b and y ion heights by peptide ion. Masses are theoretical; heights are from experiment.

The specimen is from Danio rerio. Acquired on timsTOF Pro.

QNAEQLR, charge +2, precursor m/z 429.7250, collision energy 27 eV
288.203 | 0.272 <y2>
314.146 | 0.028 <b3>
416.262 | 0.170 <y3>
443.188 | 0.073 <b4>
545.304 | 0.586 <y4>
616.341 | 1.000 <y5>
730.384 | 0.116 <y6>

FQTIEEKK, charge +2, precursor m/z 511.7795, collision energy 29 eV
275.208 | 0.573 <y2>
276.134 | 0.863 <b2>
404.250 | 1.000 <y3>
533.293 | 0.524 <y4>
619.309 | 0.468 <b5>
646.377 | 0.073 <y5>
747.425 | 0.395 <y6>
875.483 | 0.452 <y7>
876.446 | 0.145 <b7>

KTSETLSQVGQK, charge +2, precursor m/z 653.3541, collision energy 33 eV
275.171 | 0.617 <y2>
317.182 | 0.936 <b3>
332.193 | 0.787 <y3>
431.261 | 0.873 <y4>
446.225 | 0.532 <b4>
547.272 | 0.702 <b5>
559.320 | 0.447 <y5>
646.352 | 0.745 <y6>
660.356 | 0.809 <b6>
747.388 | 0.426 <b7>
759.436 | 1.000 <y7>
860.484 | 0.553 <y8>
875.447 | 1.000 <b8>
974.515 | 0.192 <b9>
989.526 | 0.532 <y9>
1031.537 | 0.660 <b10>
1076.558 | 0.553 <y10>
1177.606 | 0.234 <y11>

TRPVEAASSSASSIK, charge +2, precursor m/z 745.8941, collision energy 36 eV
258.156 | 0.315 <b2>
260.197 | 0.835 <y2>
347.229 | 0.986 <y3>
434.261 | 0.671 <y4>
454.277 | 0.534 <b4>
505.298 | 0.274 <y5>
583.320 | 0.562 <b5>
654.357 | 0.753 <b6>
679.362 | 0.151 <y7>
725.394 | 1.000 <b7>
766.394 | 0.425 <y8>
812.426 | 0.151 <b8>
837.431 | 0.644 <y9>
899.458 | 0.343 <b9>
908.468 | 0.589 <y10>
986.490 | 0.493 <b10>
1057.527 | 0.260 <b11>
1144.559 | 0.288 <b12>
1231.591 | 0.685 <b13>
1233.632 | 0.123 <y13>
1344.675 | 0.192 <b14>

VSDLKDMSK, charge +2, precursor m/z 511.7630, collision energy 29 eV
234.145 | 0.176 <y2>
302.135 | 0.481 <b3>
365.185 | 0.546 <y3>
415.219 | 0.629 <b4>
480.212 | 0.583 <y4>
608.307 | 0.222 <y5>
658.341 | 0.463 <b6>
721.391 | 1.000 <y6>
789.381 | 0.306 <b7>
836.418 | 0.380 <y7>
876.413 | 0.111 <b8>
923.450 | 0.269 <y8>

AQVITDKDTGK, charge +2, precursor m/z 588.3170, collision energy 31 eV
200.103 | 0.250 <b2>
299.171 | 0.291 <b3>
305.182 | 0.301 <y3>
412.255 | 0.337 <b4>
420.209 | 0.271 <y4>
513.303 | 0.117 <b5>
548.304 | 0.408 <y5>
628.330 | 0.092 <b6>
663.331 | 0.275 <y6>
764.378 | 0.648 <y7>
871.452 | 0.184 <b8>
877.463 | 1.000 <y8>
972.500 | 0.189 <b9>
976.531 | 0.367 <y9>

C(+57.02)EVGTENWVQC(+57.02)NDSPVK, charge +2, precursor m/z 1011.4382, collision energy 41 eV
290.081 | 1.000 <b2>
343.234 | 0.744 <y3>
389.149 | 0.622 <b3>
430.266 | 0.281 <y4>
446.170 | 0.342 <b4>
545.293 | 0.573 <y5>
547.218 | 0.293 <b5>
659.336 | 0.634 <y6>
676.261 | 0.305 <b6>
790.304 | 0.317 <b7>
819.367 | 0.366 <y7>
947.425 | 0.415 <y8>
976.383 | 0.451 <b8>
1046.494 | 0.305 <y9>
1075.451 | 0.232 <b9>
1203.510 | 0.122 <b10>
1232.573 | 0.232 <y10>
1346.616 | 0.159 <y11>
1576.706 | 0.354 <y13>

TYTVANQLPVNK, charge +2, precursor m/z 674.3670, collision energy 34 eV
261.156 | 0.285 <y2>
265.118 | 0.405 <b2>
360.224 | 0.297 <y3>
366.166 | 1.000 <b3>
457.277 | 0.626 <y4>
465.234 | 0.279 <b4>
536.271 | 0.063 <b5>
570.361 | 0.285 <y5>
650.314 | 0.152 <b6>
698.420 | 0.310 <y6>
778.373 | 0.114 <b7>
812.462 | 0.475 <y7>
883.500 | 0.304 <y8>
891.457 | 0.082 <b8>
982.568 | 0.392 <y9>
1083.616 | 0.424 <y10>

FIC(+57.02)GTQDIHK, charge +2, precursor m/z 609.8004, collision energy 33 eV
261.160 | 0.619 <b2>
284.172 | 0.254 <y2>
397.256 | 1.000 <y3>
421.190 | 0.577 <b3>
512.283 | 0.188 <y4>
579.260 | 0.073 <b5>
640.341 | 0.308 <y5>
707.318 | 0.077 <b6>
741.389 | 0.212 <y6>
798.410 | 0.135 <y7>
822.345 | 0.073 <b7>
935.429 | 0.161 <b8>
958.441 | 0.719 <y8>
1071.525 | 0.035 <y9>
1072.488 | 0.077 <b9>

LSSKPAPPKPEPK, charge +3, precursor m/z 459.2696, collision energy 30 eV
201.123 | 0.137 <b2>
244.166 | 0.806 <y2>
341.200 | 0.370 <b7^2+>
348.208 | 0.327 <y6^2+>
373.208 | 0.156 <y3>
396.734 | 1.000 <y7^2+>
416.250 | 0.668 <b4>
432.253 | 0.118 <y8^2+>
470.261 | 0.697 <y4>
480.779 | 0.375 <y9^2+>
513.303 | 0.237 <b5>
544.827 | 0.114 <y10^2+>
584.340 | 0.204 <b6>
588.343 | 0.194 <y11^2+>
598.356 | 0.100 <y5>
631.859 | 0.261 <y12^2+>
681.393 | 0.194 <b7>
695.409 | 0.379 <y6>
792.461 | 0.256 <y7>
863.499 | 0.043 <y8>
960.551 | 0.185 <y9>
1088.646 | 0.104 <y10>

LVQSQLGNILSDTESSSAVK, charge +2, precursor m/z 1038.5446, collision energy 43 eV
317.218 | 0.241 <y3>
341.218 | 0.428 <b3>
404.250 | 0.271 <y4>
428.250 | 0.346 <b4>
491.282 | 0.323 <y5>
556.309 | 0.586 <b5>
578.314 | 0.361 <y6>
669.393 | 1.000 <b6>
707.357 | 0.271 <y7>
726.414 | 0.211 <b7>
808.405 | 0.068 <y8>
840.457 | 0.248 <b8>
923.432 | 0.338 <y9>
953.541 | 0.910 <b9>
1010.464 | 0.752 <y10>
1066.625 | 0.361 <b10>
1123.548 | 0.180 <y11>
1153.658 | 0.195 <b11>
1236.632 | 0.361 <y12>
1407.696 | 0.233 <y14>
1520.780 | 0.195 <y15>

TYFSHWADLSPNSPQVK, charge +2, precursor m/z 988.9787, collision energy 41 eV
246.181 | 0.214 <y2>
265.118 | 0.500 <b2>
412.187 | 0.250 <b3>
471.293 | 1.000 <y4>
499.219 | 0.098 <b4>
558.325 | 0.420 <y5>
636.278 | 0.500 <b5>
672.367 | 0.536 <y6>
769.420 | 0.589 <y7>
822.357 | 0.482 <b6>
856.452 | 0.205 <y8>
893.394 | 0.322 <b7>
969.536 | 0.107 <y9>
1008.421 | 0.080 <b8>
1084.563 | 0.205 <y10>
1121.505 | 0.268 <b9>
1155.600 | 0.250 <y11>
1208.537 | 0.098 <b10>
1341.680 | 0.080 <y12>

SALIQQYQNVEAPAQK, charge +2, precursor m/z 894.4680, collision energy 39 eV
272.160 | 0.618 <b3>
275.171 | 0.078 <y2>
346.208 | 0.142 <y3>
385.245 | 0.259 <b4>
443.261 | 1.000 <y4>
513.303 | 0.067 <b5>
514.298 | 0.095 <y5>
641.362 | 0.103 <b6>
643.341 | 0.153 <y6>
742.409 | 0.070 <y7>
804.425 | 0.100 <b7>
856.452 | 0.161 <y8>
932.484 | 0.061 <b8>
984.511 | 0.125 <y9>
1145.595 | 0.145 <b10>
1147.574 | 0.025 <y10>
1275.633 | 0.031 <y11>
1345.675 | 0.053 <b12>
1403.691 | 0.142 <y12>